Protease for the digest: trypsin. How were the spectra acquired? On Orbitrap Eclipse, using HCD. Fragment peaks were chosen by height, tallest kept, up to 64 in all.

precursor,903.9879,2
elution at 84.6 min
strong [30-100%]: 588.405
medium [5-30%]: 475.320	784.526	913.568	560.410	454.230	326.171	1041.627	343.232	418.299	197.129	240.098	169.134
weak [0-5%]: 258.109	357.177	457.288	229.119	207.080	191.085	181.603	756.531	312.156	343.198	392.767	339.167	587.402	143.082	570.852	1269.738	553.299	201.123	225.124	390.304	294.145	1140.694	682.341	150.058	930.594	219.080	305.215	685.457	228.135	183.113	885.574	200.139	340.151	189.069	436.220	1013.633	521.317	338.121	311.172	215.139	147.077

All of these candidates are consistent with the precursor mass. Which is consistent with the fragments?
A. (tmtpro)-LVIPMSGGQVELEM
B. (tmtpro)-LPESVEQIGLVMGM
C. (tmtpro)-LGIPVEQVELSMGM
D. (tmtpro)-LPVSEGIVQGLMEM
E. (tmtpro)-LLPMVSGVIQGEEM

Answer C: (tmtpro)-LGIPVEQVELSMGM. Count the b and y ions that match: 2 for A, 4 for B, 12 for C, 2 for D and 2 for E.

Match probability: 0.99
Assignments:
150.058 y1+
169.134 internal PV-CO
183.113 internal LS-H2O
189.069 y2-H2O+
191.085 internal SM-CO
197.129 internal PV
200.139 internal QV-CO
201.123 internal LS
207.080 y2+
219.080 internal SM
228.135 internal QV
229.119 internal VE
240.098 internal EQ-H2O
258.109 internal EQ
305.215 whole tag
326.171 internal PVE
338.121 y3+
339.167 internal VEQ-H2O
357.177 internal VEQ
390.304 a1+
418.299 b1+
454.230 internal PVEQ
475.320 b2+
553.299 internal PVEQV
560.410 a3+
588.405 b3+
682.341 internal PVEQVE
685.457 b4+
756.531 a5+
784.526 b5+
885.574 a6+
913.568 b6+
1013.633 a7+
1041.627 b7+
1140.694 b8+
1269.738 b9+